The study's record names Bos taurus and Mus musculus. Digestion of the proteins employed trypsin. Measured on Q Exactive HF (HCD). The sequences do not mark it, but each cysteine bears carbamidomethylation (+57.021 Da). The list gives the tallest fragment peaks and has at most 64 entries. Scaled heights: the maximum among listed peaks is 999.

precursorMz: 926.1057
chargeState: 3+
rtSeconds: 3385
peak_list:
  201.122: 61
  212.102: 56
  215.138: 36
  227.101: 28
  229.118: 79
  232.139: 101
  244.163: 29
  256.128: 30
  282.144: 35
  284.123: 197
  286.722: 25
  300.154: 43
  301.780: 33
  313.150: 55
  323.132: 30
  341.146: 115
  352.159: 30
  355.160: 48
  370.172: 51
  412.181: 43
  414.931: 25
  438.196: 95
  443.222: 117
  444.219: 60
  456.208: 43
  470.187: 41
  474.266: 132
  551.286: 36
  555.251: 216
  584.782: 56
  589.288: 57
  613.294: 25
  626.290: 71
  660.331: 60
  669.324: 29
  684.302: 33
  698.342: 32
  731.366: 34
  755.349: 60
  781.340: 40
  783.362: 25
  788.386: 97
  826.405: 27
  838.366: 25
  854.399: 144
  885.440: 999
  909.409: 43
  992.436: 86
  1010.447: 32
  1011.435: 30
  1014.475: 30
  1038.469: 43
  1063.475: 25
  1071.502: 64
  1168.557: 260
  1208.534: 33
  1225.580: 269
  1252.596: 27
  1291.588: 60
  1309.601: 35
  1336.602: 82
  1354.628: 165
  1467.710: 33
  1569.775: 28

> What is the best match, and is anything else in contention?
1. EVAPGSQGQPEGATIEGPGEPGAADLEGR, probability 0.99

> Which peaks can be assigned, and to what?
| m/z | ion |
|---|---|
| 201.122 | a2 |
| 212.102 | GPG internal |
| 215.138 | TI internal |
| 227.101 | PE internal |
| 229.118 | b2 |
| 232.139 | y2 |
| 282.144 | b3-H2O |
| 284.123 | PEG internal |
| 300.154 | b3 |
| 313.150 | APGS internal |
| 341.146 | EGPG internal |
| 355.160 | QPE internal |
| 370.172 | PGSQ internal |
| 412.181 | GQPE internal |
| 438.196 | PGEPG internal |
| 443.222 | y9²⁺ |
| 456.208 | PEGAT internal |
| 474.266 | y4 |
| 555.251 | PGSQGQ internal |
| 584.782 | y12²⁺ |
| 589.288 | y5 |
| 613.294 | y13²⁺ |
| 660.331 | y6 |
| 669.324 | b7 |
| 731.366 | y7 |
| 788.386 | y8 |
| 826.405 | a9 |
| 854.399 | b9 |
| 885.440 | y9 |
| 1014.475 | y10 |
| 1063.475 | b11-NH3 |
| 1071.502 | y11 |
| 1168.557 | y12 |
| 1225.580 | y13 |
| 1291.588 | b14-H2O |
| 1309.601 | b14 |
| 1336.602 | y14-H2O |
| 1354.628 | y14 |
| 1467.710 | y15 |

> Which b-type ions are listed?
b2, b3, b7, b9 and b14.